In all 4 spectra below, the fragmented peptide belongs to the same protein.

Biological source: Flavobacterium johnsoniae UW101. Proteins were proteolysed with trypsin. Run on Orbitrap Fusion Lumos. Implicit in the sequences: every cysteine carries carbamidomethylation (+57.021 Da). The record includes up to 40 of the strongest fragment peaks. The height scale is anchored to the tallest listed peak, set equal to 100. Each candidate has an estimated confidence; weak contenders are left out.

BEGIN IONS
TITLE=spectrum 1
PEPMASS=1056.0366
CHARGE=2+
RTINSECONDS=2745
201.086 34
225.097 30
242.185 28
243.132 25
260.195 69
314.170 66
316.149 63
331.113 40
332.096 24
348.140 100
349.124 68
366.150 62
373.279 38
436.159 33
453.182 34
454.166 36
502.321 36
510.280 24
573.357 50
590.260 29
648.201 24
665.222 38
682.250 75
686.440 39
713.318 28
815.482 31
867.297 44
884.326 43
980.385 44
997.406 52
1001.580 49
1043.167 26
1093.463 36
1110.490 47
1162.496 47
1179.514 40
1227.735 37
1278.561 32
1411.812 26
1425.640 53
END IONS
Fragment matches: y2 +LK = 260.20, y3 +L = 373.28, y4 +E = 502.32, y5 +A = 573.36, y6 +I = 686.44, y7 +E = 815.48, y9 +SV = 1001.58, b3 +NNH = 366.15, b4 +S = 453.18, b6 +ND = 682.25, b7 +W(ox) = 884.33, b8 +L = 997.41, b9 +L = 1110.49, b12 +SVE = 1425.64, b12^2 = 713.32, y2-H2O = 242.19, y12-H2O = 1411.81, b3-H2O = 348.14, b3-NH3 = 349.12, b4-NH3 = 436.16, b6-NH3 = 665.22, b7-NH3 = 867.30, b8-NH3 = 980.39, b9-NH3 = 1093.46, b10-H2O = 1179.51, b10-H2O^2 = 590.26, int AE = 201.09, int HS = 225.10, int EI = 243.13, int EIA = 314.17, int SVE = 316.15, int HSND = 454.17
Candidate: NNHSNDW(ox)LLSVEIAELLK
Chance of being right: 90%

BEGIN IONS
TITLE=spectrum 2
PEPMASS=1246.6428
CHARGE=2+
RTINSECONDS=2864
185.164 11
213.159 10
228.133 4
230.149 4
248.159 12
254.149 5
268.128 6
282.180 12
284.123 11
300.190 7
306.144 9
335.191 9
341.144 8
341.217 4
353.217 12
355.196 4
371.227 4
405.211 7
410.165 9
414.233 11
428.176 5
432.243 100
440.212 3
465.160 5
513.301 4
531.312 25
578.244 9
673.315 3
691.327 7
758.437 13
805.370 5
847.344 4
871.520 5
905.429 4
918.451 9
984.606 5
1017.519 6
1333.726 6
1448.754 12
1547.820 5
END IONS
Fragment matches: y2 +TK = 248.16, y3 +S = 335.19, y4 +P = 432.24, y5 +V = 531.31, y7 +NI = 758.44, y8 +I = 871.52, y9 +L = 984.61, y12 +SFD = 1333.73, y13 +N(deam) = 1448.75, y14 +V = 1547.82, b2 +VI = 213.16, b3 +S = 300.19, b4 +A = 371.23, y2-H2O = 230.15, y4-H2O = 414.23, y5-H2O = 513.30, b3-H2O = 282.18, b4-H2O = 353.22, a2 = 185.16, int IN = 228.13, int PAD = 284.12, int SAF = 306.14, int GPAD = 341.14, int LIN = 341.22, int N(deam)SFD = 465.16
Candidate: VISAFSGPADVN(deam)SFDLINIVPSTK
Chance of being right: 99%

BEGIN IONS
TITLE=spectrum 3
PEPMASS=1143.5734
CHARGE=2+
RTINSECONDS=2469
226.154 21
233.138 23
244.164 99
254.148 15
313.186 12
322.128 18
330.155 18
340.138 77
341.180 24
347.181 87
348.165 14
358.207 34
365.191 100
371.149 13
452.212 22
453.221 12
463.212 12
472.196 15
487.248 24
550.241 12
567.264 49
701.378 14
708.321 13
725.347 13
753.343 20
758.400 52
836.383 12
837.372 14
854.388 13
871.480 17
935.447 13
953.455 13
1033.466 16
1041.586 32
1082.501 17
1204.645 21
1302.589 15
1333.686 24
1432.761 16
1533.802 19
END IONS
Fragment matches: y2 +PK = 244.16, y3 +N = 358.21, y4 +E = 487.25, y6 +TI = 701.38, y7 +G = 758.40, y8 +I = 871.48, y10 +GL = 1041.59, y11 +Y = 1204.65, y12 +E = 1333.69, y13 +V = 1432.76, y14 +T = 1533.80, b3 +NLH = 365.19, b4 +W(ox) = 567.26, b5 +W = 753.34, b6 +T = 854.39, b7 +V = 953.46, b8 +E = 1082.50, b10 +YG = 1302.59, y2-H2O = 226.15, y3-NH3 = 341.18, b3-H2O = 347.18, b3-NH3 = 348.17, b4-NH3 = 550.24, b6-H2O = 836.38, b7-H2O = 935.45, a5 = 725.35, int HW(ox) = 340.14, int LHW(ox) = 453.22
Candidate: NLHW(ox)WTVEYGLIGTIENPK
Chance of being right: 90%

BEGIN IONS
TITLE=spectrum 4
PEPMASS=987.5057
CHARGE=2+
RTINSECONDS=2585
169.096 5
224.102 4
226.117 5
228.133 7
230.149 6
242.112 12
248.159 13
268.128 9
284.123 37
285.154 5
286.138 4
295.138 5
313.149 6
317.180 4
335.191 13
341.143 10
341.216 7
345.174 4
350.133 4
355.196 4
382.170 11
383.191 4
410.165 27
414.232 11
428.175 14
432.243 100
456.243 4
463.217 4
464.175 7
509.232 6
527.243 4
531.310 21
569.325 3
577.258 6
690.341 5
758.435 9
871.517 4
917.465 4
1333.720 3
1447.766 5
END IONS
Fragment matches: y2 +TK = 248.16, y3 +S = 335.19, y4 +P = 432.24, y5 +V = 531.31, y7 +NI = 758.44, y8 +I = 871.52, y12 = 1333.72, y13 +N = 1447.77, b3 +SGP = 242.11, b4 +A = 313.15, b5 +D = 428.18, b6 +V = 527.24, y2-H2O = 230.15, y3-H2O = 317.18, y4-H2O = 414.23, b3-H2O = 224.10, b4-H2O = 295.14, b5-H2O = 410.17, b6-H2O = 509.23, a4 = 285.15, int PA = 169.10, int GPA = 226.12, int IN = 228.13, int PAD = 284.12, int ADV = 286.14, int GPAD = 341.14, int LIN = 341.22, int SFD = 350.13, int PADV = 383.19, int DLIN = 456.24, int SFDL = 463.22, int NSFD = 464.18
Candidate: SGPADVNSFDLINIVPSTK
Chance of being right: 99%

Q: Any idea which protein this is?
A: Aromatic amino acid hydroxylase (Fjoh_1902, A5FIM7).

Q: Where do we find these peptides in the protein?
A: NLHWWTVEYGLIGTIENPK (214-232), VISAFSGPADVNSFDLINIVPSTK (461-484), SGPADVNSFDLINIVPSTK (466-484), NNHSNDWLLSVEIAELLK (526-543).

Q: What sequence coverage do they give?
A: 61 of 585 residues (10%).